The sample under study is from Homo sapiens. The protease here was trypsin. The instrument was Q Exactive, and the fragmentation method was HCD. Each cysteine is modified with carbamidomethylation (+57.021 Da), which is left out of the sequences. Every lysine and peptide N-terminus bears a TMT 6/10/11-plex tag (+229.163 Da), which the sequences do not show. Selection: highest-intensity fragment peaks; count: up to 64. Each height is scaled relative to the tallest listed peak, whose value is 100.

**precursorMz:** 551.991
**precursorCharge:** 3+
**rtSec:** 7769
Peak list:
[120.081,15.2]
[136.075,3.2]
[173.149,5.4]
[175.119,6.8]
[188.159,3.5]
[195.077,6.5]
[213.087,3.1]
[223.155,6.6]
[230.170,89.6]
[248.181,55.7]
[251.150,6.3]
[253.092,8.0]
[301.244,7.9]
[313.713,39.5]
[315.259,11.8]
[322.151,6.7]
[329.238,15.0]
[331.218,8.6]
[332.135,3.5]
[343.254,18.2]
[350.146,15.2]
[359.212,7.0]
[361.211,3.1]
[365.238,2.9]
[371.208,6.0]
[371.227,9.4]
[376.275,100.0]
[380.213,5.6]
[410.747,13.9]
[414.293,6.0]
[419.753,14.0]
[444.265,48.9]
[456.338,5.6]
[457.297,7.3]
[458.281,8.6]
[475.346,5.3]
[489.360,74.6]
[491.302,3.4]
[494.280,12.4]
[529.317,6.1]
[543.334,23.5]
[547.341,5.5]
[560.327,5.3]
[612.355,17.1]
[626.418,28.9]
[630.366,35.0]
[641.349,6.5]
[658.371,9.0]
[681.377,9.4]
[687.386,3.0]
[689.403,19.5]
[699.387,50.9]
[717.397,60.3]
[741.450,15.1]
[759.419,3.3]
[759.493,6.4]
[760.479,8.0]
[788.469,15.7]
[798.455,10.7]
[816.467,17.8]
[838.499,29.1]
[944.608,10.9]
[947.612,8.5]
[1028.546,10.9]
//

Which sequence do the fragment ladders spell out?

The precursor ion at m/z 551.991 carries charge 3+, so its neutral mass is 1652.951 Da.

y series | from C-terminus | start H2O + H+ (19.018):
y1 376.275: +357.257 = K(+229.16)
y2 489.360: +113.085 = L/I
y3 626.418: +137.058 = H
y4 741.450: +115.032 = D
y5 838.499: +97.049 = P
Delta (MH+ - last y): 815.46 = a gap, left open

b ladder as read from the N-terminus, with a proton (1.007) as the base:
b1 329.238: +328.231 = V with the terminal +229.16
b2 444.265: +115.027 = D
b3 543.334: +99.069 = V
b4 630.366: +87.032 = S
b5 717.397: +87.031 = S
b6 816.467: +99.070 = V
b8 1028.546: +212.079 = tentatively D + P, order unknown
Subtracting water and the last b ion from MH+: 607.40 = a gap, left open

The matching peptide is VDVSSVPDHLK; 1652.950 Da is its calculated mass. The masses do not tell L from I, so that choice is not read from the ladders.

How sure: very strong
Peaks accounted for: 376.275 (y1), 230.170 (tag ion), 489.360 (y2), 717.397 (b5), 699.387 (b5-H2O), 444.265 (b2), 313.713 (y3++), 630.366 (b4), 838.499 (y5), 626.418 (y3), 543.334 (b3), 689.403 (a5), 816.467 (b6), 612.355 (b4-H2O), 788.469 (a6), 350.146 (PDH internal), 741.450 (y4), 329.238 (b1), 419.753 (y5++), 410.747 (y5-H2O++), 1028.546 (b8), 798.455 (b6-H2O), 371.227 (y4++), 253.092 (DH internal), 301.244 (a1), 223.155 (HL-CO internal), 251.150 (HL internal), 213.087 (PD internal)